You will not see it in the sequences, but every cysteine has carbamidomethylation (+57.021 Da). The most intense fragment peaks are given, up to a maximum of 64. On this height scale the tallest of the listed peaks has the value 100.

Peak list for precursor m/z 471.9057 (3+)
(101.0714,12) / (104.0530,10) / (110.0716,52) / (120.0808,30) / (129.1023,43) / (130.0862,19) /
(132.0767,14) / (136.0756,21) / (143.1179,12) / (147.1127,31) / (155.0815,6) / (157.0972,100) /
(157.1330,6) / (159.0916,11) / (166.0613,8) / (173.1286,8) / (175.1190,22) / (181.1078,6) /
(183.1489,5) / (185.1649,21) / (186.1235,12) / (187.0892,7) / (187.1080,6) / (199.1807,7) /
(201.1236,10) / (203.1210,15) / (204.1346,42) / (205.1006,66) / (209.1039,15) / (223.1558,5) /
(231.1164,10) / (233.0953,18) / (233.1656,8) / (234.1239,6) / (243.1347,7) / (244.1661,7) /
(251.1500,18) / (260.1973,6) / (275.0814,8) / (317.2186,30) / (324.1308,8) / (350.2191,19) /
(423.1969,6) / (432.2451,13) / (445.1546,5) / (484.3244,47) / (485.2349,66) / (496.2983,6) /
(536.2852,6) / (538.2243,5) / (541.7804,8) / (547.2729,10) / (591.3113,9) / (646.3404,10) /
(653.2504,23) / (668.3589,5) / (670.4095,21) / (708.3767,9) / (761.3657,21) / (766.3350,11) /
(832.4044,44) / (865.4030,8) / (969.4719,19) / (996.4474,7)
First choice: TMVIHADVDDLGK
Reliability: confident, 99%
Also possible: none
Formula: C60H100N16O21S
Calculated mass: 1412.6970 Da
Error: -1.2 ppm
Explained intensity: 57%
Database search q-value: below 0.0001
Precursor neutral mass: 1412.695 Da
Marked peaks: {"147.1127": "y1", "204.1346": "y2", "317.2186": "y3", "432.2451": "y4", "547.2729": "y5", "646.3404": "y6", "761.3657": "y7", "832.4044": "y8", "969.4719": "y9", "485.2349": "y9^2", "541.7804": "y10^2", "591.3113": "y11^2", "233.0953": "b2", "129.1023": "y1-18", "130.0862": "y1-17", "186.1235": "y2-18", "187.1080": "y2-17", "205.1006": "a2", "181.1078": "HA-28 internal", "203.1210": "MV-28 internal", "209.1039": "HA internal", "223.1558": "IH-28 internal", "231.1164": "MV internal", "251.1500": "IH internal", "324.1308": "HAD internal", "350.2191": "VIH internal", "423.1969": "HADV internal", "445.1546": "DVDD internal", "104.0530": "immonium M", "110.0716": "immonium H"}

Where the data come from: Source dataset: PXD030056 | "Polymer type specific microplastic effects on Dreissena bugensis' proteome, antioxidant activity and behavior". The specimen is from Dreissena rostriformis bugensis. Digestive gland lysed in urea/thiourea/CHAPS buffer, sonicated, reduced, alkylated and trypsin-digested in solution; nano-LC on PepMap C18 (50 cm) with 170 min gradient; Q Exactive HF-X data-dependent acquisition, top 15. Sample details: material: digestive gland. Digestion was done with trypsin. Instrument: Q Exactive HF-X.